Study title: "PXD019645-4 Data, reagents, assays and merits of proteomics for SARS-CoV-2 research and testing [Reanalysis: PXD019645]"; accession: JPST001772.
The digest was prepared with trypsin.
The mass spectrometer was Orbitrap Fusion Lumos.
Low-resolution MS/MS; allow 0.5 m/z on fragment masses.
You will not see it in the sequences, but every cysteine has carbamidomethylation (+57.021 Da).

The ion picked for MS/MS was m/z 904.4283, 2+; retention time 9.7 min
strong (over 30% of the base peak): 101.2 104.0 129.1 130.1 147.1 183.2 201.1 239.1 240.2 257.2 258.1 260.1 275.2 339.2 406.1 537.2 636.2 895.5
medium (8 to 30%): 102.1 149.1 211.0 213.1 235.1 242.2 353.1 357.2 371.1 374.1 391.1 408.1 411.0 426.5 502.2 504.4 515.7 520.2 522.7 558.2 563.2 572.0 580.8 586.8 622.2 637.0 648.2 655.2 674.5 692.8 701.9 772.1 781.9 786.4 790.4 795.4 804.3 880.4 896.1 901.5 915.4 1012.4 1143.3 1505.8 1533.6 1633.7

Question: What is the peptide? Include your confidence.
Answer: EVQCLRDELQMMQK (prob. 0.99)

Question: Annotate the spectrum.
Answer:
104.0  imm. M
129.1  y1-H2O
147.1  y1
201.1  a2
211.0  b2-H2O
257.2  y2-H2O
275.2  y2
339.2  b3-H2O
357.2  b3
406.1  y3
515.7  b8 2+
520.2  y4-NH3
537.2  y4
580.8  y9-H2O 2+
636.2  b10 2+
648.2  y5-NH3
701.9  b11 2+
786.4  b6
790.4  y12 2+
895.5  prec-H2O 2+
901.5  b7
1012.4  b8-H2O
1533.6  b12
1633.7  a13